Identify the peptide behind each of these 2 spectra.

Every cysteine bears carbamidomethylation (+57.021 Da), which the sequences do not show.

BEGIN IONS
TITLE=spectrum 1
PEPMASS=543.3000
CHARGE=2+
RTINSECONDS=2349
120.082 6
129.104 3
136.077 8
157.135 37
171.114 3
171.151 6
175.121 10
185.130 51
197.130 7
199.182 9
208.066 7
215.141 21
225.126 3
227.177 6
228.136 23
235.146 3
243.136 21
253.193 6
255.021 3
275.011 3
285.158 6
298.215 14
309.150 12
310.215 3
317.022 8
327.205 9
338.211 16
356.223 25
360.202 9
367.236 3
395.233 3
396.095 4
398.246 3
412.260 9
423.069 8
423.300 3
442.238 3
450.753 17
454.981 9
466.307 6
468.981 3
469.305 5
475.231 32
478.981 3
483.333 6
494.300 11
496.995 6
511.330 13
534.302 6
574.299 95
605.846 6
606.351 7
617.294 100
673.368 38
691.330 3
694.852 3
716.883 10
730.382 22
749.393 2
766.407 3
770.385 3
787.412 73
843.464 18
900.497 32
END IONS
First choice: ALLNVVDNAR picked at isotope +1
Confidence: 0.90
Intensity explained: 56% | Order not fixed by the main ion series: A1-L2, N8-A9
Fragment ions: y1 175.121, y3 360.202, y4 475.231, y5 574.299, y6 673.368, y7 787.412, y8 900.497, y8++ 450.753, b2 185.130, b3 298.215, b4 412.260, b5 511.330, y7-NH3 770.385, y8-NH3++ 442.238, b4-NH3 395.233, b5-NH3 494.300, a2 157.135, a5 483.333, p-NH3++ 534.302, internal LL-CO 199.182, internal LL 227.177, internal LN 228.136, internal LNV 327.205

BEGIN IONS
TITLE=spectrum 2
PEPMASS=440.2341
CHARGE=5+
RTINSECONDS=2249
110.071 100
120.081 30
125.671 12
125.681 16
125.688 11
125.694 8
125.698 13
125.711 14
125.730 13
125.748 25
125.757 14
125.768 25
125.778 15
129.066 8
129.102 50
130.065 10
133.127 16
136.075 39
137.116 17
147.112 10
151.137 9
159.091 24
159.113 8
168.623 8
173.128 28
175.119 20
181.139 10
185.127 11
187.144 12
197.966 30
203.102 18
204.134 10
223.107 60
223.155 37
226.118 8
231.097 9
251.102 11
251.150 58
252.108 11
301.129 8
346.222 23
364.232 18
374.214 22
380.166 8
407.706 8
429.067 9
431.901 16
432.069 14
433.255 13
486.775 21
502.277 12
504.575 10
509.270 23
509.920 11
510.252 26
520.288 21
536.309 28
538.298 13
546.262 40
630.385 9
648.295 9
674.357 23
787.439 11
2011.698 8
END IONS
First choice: HLISSLQNHNHQLKGDAQR picked at isotope +1
Confidence: 0.90
Intensity explained: 33% | Order not fixed by the main ion series: H1-L2, L6-Q12, G15-D16, A17-Q18
Fragment ions: y1 175.119, y3 374.214, y5 546.262, y6 674.357, y7 787.439, b2 251.150, b3 364.232, b5 538.298, b3-H2O 346.222, b4-H2O 433.255, b5-H2O 520.288, a2 223.155, internal QNH 380.166, H immonium 110.071

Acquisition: This one is from Homo sapiens. Enzyme: trypsin. The experiment used HCD for fragmentation.